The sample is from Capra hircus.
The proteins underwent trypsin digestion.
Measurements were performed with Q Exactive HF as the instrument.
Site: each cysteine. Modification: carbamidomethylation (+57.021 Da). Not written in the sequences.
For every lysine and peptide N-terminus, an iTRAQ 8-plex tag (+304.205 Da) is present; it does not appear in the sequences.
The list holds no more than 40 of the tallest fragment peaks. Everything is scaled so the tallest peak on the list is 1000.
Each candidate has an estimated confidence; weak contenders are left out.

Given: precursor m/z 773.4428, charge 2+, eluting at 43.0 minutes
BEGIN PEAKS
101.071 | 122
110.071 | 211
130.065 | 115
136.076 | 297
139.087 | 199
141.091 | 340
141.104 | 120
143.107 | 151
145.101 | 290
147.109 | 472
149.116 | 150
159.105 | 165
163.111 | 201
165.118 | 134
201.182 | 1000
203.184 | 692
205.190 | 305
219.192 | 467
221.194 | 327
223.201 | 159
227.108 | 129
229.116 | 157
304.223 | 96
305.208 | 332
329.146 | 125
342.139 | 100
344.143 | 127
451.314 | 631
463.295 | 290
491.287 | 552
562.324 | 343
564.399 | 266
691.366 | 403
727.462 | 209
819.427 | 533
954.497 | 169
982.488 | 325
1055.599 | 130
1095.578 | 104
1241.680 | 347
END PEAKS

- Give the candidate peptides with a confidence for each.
  WAEQYLK (confidence 0.99)

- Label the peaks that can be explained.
  101.071 immonium Q | 136.076 immonium Y | 329.146 int AEQ | 451.314 y1 | 463.295 a1 | 491.287 b1 | 562.324 b2 | 564.399 y2 | 691.366 b3 | 727.462 y3 | 819.427 b4 | 954.497 a5 | 982.488 b5 | 1055.599 y6 | 1095.578 b6

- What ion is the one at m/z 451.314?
  m/z 451.314: y1, the last residue (K), charge 1+.

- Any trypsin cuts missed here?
  Zero.

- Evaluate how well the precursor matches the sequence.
  Calculated m/z: 773.4479; error: -6.6 ppm.